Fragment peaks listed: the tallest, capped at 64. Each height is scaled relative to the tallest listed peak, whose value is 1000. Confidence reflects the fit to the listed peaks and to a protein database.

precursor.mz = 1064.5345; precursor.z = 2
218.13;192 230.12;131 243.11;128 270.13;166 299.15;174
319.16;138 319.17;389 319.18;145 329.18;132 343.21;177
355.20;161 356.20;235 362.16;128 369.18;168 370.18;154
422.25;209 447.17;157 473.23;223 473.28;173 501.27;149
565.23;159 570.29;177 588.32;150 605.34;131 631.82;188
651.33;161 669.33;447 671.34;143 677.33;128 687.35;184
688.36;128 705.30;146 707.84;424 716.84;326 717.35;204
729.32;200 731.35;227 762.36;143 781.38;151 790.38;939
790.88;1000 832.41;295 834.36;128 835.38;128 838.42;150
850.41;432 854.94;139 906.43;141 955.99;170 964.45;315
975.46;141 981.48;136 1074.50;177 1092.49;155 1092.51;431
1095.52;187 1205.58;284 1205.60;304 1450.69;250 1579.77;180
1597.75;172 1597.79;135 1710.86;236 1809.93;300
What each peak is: y4 at 319.16 | b6 at 501.27 | b7 +W at 687.35 | b8 +Y at 850.41 | b9 +N at 964.45 | b10 +Q at 1092.51 | b11 +L at 1205.60 | b14 +GST at 1450.69 | b15 +F at 1597.75 | b16 +I at 1710.86 | b17 +V at 1809.93 | b7-H2O at 669.33 | b8-H2O at 832.41 | b10-H2O at 1074.50 | b15-H2O at 1579.77 | GITG internal at 329.18
Top candidate: AGITGTWYNQLGSTFIVTAGA, probability 99%
Mods: none | Molecular formula: C97H146N24O30 | Theoretical neutral mass: 2127.0637 Da | Bond coverage: 10 of 20 | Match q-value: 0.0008 | Observed mass: 2127.054 Da | Peptide ends: one end was not made by the enzyme | Residues the ladder does not order: A1-T6, G12-T14, T18-A21

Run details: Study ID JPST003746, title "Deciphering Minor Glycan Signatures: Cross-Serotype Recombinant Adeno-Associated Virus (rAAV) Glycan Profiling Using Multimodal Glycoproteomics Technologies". The study profiles minor glycan signatures in recombinant adeno-associated virus preparations across serotypes using lectin microarrays and LC-MS/MS glycoproteomics. Runs compare Urtica dioica lectin (UDA) single-step protein-level enrichment with UDA protein/glycopeptide dual enrichment around Asp-N digestion, on vectors of different serotypes including empty capsids. Sample conditions: organism: adeno-associated virus (recombinant vector); strain: AAV serotype 5; material: purified recombinant AAV vector preparation. Digestion: Asp-N. Data were collected on timsTOF fleX MALDI-2.